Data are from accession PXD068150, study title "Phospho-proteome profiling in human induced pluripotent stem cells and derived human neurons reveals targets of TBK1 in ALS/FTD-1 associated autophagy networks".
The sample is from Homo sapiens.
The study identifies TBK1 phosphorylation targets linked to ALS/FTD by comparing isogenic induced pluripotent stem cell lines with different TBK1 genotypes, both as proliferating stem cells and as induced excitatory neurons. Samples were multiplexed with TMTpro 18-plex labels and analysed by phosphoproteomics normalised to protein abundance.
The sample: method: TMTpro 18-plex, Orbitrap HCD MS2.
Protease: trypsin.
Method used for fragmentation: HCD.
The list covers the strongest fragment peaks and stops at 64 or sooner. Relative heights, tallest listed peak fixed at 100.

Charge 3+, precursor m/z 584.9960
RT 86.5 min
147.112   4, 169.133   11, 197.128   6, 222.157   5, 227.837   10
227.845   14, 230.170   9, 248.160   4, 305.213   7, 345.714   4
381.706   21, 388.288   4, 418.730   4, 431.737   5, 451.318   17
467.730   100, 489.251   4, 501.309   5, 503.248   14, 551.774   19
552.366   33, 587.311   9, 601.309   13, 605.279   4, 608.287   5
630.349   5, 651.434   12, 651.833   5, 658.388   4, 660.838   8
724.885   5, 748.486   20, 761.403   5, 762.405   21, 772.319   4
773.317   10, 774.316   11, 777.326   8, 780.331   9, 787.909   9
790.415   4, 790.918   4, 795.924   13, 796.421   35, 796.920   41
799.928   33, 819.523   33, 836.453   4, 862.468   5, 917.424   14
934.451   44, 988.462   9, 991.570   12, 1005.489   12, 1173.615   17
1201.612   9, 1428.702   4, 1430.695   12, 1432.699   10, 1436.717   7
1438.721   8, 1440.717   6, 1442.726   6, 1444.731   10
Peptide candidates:
1. (+304.21)-GREDGDAPVTK(+304.21) - 99%
Mods: a TMTpro tag on the N-terminus and a TMTpro tag on K11
Molecular formula: C62[13C]14H127N17[15N]4O25
Calculated monoisotopic mass: 1751.9663 Da
Protein: DIS3-like exonuclease 2 (DIS3L2, Q8IYB7)
Species: Homo sapiens
Observed mass: 1751.966 Da
Annotation: y1 (451.32), y2 (552.37), y3 (651.43), y4 (748.49), y5 (819.52), y7 (991.57), b4 (762.41), b4(2+) (381.71), b6 (934.45), b6(2+) (467.73), b7 (1005.49), b7(2+) (503.25), b8(2+) (551.77), b9 (1201.61), b9(2+) (601.31), b10(2+) (651.83), b2-17 (501.31), b3-17 (630.35), b6-17 (917.42), b7-17 (988.46), a9 (1173.62), internal PV-28 (169.13), internal PV (197.13), tag ion (305.21)